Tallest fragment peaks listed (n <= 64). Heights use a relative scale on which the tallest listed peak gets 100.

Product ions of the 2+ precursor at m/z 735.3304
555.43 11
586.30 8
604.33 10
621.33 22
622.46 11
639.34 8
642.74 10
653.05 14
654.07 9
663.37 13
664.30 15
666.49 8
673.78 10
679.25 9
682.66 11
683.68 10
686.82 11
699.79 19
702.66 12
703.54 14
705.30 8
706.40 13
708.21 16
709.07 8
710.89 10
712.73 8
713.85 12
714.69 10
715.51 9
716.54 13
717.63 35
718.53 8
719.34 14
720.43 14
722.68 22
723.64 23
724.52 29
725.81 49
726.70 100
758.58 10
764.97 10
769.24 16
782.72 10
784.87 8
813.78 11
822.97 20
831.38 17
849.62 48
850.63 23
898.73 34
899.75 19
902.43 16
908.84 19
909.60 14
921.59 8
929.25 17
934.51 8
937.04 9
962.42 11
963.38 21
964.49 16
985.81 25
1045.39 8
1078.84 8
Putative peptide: FDENDPDSYVLR, 0.90
Theoretical neutral mass: 1468.6470 Da
Mass error: -0.5 ppm
Intensity explained: 23%
Bond coverage: 2 of 11
Neutral mass: 1468.646 Da
Ions assigned:
b(5)-NH3 or y(10)++: 604.33
b(5): 621.33
b(5) 13C: 622.46
parent-H2O++: 726.70
y(7): 849.62
y(7) 13C: 850.63
b(8)-H2O: 902.43
y(9): 1078.84

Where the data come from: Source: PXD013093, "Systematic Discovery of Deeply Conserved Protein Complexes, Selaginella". Biological source: Selaginella moellendorffii. Sample conditions: run type: fraction series; material: green tissue; extract: native protein extract, size exclusion chromatography; fraction: SEC fraction 05. Peptides were generated by digestion with trypsin. Measured on Orbitrap Fusion Lumos. Fragment m/z values are accurate only to about 0.5.